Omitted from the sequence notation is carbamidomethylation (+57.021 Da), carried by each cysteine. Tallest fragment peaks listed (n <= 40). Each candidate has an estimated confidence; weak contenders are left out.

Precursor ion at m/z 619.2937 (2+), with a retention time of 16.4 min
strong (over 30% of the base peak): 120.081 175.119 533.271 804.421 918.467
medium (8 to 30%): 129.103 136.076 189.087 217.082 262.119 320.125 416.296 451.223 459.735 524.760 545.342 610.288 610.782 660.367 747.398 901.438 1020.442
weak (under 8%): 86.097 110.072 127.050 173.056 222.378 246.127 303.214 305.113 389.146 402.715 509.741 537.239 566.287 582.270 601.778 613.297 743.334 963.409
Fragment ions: 175.12 -> y1+; 303.21 -> y2+; 416.30 -> y3+; 545.34 -> y4+; 660.37 -> y5+; 747.40 -> y6+; 804.42 -> y7+; 402.72 -> y7++; 918.47 -> y8+; 459.74 -> y8++; 533.27 -> y9++; 173.06 -> b2+; 320.13 -> b3+; 901.44 -> y8-NH3+; 451.22 -> y8-NH3++; 524.76 -> y9-NH3++; 582.27 -> y10-NH3++; 610.29 -> p-H2O++; 610.78 -> p-NH3++; 262.12 -> int(FN); 86.10 -> immonium L/I; 120.08 -> immonium F
Interpretation: GDFNGSDEIKR (prob. 99%)
Formula: C51H80N16O20
Intensity explained: 78%
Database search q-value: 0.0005
Protein's organism: Psylliodes chrysocephalus
Measured neutral mass: 1236.573 Da

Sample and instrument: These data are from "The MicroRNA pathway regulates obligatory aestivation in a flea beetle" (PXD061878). Sampled organism(s): Psylliodes chrysocephalus. Experimental condition: material: whole body, adult females (pool of 4). Cleavage enzyme: trypsin. Fragmentation by HCD; spectra measured on Q Exactive.